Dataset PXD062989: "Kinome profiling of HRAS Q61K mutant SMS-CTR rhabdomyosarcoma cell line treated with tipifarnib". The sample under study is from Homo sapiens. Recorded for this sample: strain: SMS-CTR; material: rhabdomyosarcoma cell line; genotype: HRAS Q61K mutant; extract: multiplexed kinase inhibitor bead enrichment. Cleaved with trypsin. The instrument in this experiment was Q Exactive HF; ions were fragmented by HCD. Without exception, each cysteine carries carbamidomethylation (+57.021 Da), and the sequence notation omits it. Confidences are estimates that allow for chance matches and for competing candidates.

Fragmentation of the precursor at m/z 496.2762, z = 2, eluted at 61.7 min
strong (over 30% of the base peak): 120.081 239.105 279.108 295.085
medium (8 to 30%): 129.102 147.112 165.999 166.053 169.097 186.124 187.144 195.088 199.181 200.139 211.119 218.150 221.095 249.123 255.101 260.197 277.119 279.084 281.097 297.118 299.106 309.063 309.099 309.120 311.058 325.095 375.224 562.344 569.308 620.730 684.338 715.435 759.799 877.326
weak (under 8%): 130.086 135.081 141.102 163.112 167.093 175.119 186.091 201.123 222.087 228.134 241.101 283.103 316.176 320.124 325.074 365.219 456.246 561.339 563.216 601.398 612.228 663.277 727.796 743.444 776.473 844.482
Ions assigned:
mz,ion
120.081,imm. F
147.112,y1
249.123,a2
129.102,y1-H2O
715.435,y6
375.224,y3
260.197,y2
277.119,b2
130.086,y1-NH3
844.482,y7
601.398,y5
456.246,int NLID
ID: FENLIDLK, probability 85%; or something unlisted, probability 15%
Chemical formula: C46H74N10O14
Calculated mass: 990.5386 Da
Bond coverage: 6 of 7
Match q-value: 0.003
Species: Homo sapiens